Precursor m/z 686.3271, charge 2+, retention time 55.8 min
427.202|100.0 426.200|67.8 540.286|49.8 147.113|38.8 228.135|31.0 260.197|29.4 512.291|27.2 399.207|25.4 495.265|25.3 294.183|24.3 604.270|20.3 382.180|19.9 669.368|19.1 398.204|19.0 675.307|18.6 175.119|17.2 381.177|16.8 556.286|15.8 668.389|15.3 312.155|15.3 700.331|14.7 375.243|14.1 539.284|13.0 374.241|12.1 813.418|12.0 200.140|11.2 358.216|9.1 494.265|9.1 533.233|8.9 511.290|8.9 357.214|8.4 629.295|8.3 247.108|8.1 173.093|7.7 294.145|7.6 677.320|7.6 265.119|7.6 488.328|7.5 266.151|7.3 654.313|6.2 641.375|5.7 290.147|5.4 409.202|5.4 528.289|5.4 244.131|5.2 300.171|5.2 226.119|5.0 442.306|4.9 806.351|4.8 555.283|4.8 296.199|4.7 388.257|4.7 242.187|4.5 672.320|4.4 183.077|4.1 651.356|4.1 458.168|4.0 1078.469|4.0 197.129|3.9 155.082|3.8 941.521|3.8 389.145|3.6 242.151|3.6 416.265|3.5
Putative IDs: {"EADDKLAGYDFK": "99%"}
Modified residues: none
Chemical formula: C61H90N14O22
Theoretical neutral mass: 1370.6354 Da
Matched intensity: 22%
Cleavages seen: 7 of 11
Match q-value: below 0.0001
From protein: Glucose-6-phosphate 1-dehydrogenase (101746394, A0A8R2AV25)
Taxon: Bombyx mori
Labelled peaks:
147.113  y1+
173.093  a2+
183.077  b2-H2O+
242.151  int LAG
294.183  y2+
357.214  int DKL
398.204  y7-H2O++
409.202  y3+
604.270  b11-H2O++
629.295  y5+
654.313  b6-H2O+
672.320  b6+
677.320  parent-H2O++
700.331  y6+
813.418  y7+
941.521  y8+
1078.469  b10+

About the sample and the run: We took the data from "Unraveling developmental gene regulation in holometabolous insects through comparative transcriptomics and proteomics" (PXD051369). Organism(s): Bombyx mori. Recorded for this sample: material: whole animal; time: pupa, day 3 post-pupation; stage: pupa. Protease: trypsin. Spectra were recorded on Orbitrap Exploris 480 using HCD fragmentation.